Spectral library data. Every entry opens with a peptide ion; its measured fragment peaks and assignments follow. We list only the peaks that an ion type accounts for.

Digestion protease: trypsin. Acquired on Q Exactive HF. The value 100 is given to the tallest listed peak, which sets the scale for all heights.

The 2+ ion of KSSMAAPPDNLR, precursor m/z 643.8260
175.12 (100) <y1+>
198.13 (14) <b2-H2O+>
199.11 (15) <b2-NH3+>
285.16 (15) <b3-H2O+>
286.14 (15) <b3-NH3+>
402.25 (24) <y3+>
614.32 (15) <y5+>
694.35 (13) <y6-NH3+>
711.38 (49) <y6+>
782.41 (21) <y7+>
853.45 (22) <y8+>
Confidence: 90%

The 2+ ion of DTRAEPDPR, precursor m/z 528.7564
157.11 (4) <y1-H2O+>
158.09 (5) <y1-NH3+>
175.12 (41) <y1+>
254.16 (10) <y2-H2O+>
255.14 (10) <y2-NH3+>
272.17 (100) <y2+>
356.16 (4) <b3-NH3+>
373.18 (3) <b3+>
427.19 (3) <b4-NH3+>
458.23 (3) <internal TRAE>
573.26 (5) <b5+>
670.32 (27) <b6+>
785.34 (30) <b7+>
Confidence: 99%

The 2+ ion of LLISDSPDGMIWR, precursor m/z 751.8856
158.09 (7) <y1-NH3+>
159.09 (12) <immonium W>
173.13 (7) <internal IS-CO>
175.12 (22) <y1+>
199.18 (100) <a2+>
201.12 (22) <internal IS>
227.17 (77) <b2+>
361.20 (13) <y2+>
662.34 (81) <y5+>
777.38 (10) <y6+>
874.43 (32) <y7+>
961.46 (47) <y8+>
1076.47 (13) <y9+>
1163.51 (50) <y10+>
Confidence: 99%